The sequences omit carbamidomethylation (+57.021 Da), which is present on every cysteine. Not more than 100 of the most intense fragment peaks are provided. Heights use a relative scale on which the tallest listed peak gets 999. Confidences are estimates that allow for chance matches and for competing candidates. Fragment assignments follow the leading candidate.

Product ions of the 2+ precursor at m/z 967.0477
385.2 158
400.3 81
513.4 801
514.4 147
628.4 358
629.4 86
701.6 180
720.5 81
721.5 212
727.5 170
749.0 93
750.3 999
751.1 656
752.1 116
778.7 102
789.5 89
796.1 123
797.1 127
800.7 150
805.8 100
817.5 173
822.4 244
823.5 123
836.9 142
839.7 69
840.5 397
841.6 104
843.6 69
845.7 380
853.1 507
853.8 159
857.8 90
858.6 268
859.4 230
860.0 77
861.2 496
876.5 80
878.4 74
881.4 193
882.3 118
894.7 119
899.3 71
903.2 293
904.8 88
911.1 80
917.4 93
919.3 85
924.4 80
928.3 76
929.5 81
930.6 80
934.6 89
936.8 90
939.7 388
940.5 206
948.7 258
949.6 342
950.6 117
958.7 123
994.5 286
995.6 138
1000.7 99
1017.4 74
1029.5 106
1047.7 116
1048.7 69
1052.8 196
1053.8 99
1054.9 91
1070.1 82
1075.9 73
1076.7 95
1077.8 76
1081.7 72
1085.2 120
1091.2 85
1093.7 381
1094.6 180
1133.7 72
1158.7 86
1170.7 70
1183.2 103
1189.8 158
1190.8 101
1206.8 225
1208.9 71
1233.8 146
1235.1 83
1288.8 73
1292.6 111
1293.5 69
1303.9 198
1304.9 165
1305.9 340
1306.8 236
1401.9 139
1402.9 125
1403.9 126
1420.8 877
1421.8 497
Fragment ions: y3+ at 400.3; y4+ at 513.4; y4+ 13C at 514.4; y5+ at 628.4; y5+ 13C at 629.4; y6+ at 727.5; y15++ at 817.5; y7+ at 840.5; y7+ 13C at 841.6; b16++ at 845.7; y16++ at 861.2; b9+ at 881.4; b9+ 13C at 882.3; y8+ at 939.7; y8+ 13C at 940.5; b10+ at 994.5; b10+ 13C at 995.6; y9+ at 1052.8; y9+ 13C at 1053.8; b11+ at 1093.7; b11+ 13C at 1094.6; y10+ at 1189.8; y10+ 13C at 1190.8; b12+ at 1206.8; b13-NH3+ at 1288.8; y11+ at 1303.9; y11+ 13C at 1304.9; b13+ at 1305.9; b13+ 13C at 1306.8; y12-NH3+ at 1401.9; y12-NH3+ 13C at 1402.9; b14+ at 1420.8; b14+ 13C at 1421.8
Best candidate: LVSGGTDNHIVLVDLRPK
Reliability: 0.99
PTMs: none; Mass error: +0.8 ppm; Share of listed intensity explained: 47%; Bonds covered: 12 of 17; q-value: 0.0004; Source protein: Serine hydroxymethyltransferase (shmt, Q8W4V3); Protein positions: 384-401; Species: Chlamydomonas reinhardtii; Order not fixed by the main ion series: L1-V2, G4-D7, P17-K18

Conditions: The specimen is from Chlamydomonas reinhardtii. Sample conditions: run type: fraction series; strain: UTEX 2337 (cell wall-less); material: whole cells; extract: nuclear extract (CelLytic PN kit); method: size exclusion fractionation (BioSep-SEC-s4000), Orbitrap Fusion; fraction: 27. Proteolysis: trypsin. Fragment m/z values are accurate only to about 0.5.